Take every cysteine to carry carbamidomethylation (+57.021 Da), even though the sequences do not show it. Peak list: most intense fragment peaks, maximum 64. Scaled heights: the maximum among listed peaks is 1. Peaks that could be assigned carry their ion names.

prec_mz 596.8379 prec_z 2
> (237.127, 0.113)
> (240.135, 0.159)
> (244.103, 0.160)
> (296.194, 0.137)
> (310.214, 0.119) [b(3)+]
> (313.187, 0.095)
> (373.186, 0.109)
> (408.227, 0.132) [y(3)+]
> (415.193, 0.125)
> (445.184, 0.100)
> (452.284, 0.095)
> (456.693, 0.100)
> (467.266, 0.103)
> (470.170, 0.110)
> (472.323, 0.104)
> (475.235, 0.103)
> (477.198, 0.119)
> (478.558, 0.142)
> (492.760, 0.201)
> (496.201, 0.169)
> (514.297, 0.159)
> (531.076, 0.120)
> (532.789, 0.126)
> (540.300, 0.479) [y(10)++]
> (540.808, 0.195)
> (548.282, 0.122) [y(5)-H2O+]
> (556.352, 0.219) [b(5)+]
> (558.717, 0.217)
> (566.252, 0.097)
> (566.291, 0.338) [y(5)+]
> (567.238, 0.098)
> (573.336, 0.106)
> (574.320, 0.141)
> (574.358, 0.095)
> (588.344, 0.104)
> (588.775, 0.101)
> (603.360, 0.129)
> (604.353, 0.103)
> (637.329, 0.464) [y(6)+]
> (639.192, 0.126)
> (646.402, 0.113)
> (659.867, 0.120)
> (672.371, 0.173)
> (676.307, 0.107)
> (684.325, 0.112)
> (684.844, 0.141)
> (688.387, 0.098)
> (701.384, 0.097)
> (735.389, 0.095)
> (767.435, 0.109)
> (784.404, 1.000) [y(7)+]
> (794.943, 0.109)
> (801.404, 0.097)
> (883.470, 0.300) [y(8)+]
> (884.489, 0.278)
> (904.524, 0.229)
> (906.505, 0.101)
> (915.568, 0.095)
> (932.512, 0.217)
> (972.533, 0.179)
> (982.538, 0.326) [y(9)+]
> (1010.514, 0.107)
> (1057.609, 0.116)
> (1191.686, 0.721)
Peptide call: LPVVFASAFNK, confident
Mods: none
Molecular formula: C58H89N13O14
Theoretical neutral mass: 1191.6652 Da
Precursor error: -3.3 ppm
Matched intensity: 32%
Bonds covered: 7 of 10
Precursor neutral mass: 1191.661 Da
Stretches of unproven order: S7-A8, F9-K11

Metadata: The sample analysed here came from Adineta vaga. Conditions of this sample: material: whole animal soluble protein extract. Digestion of the proteins employed trypsin. For these measurements the instrument was timsTOF Pro.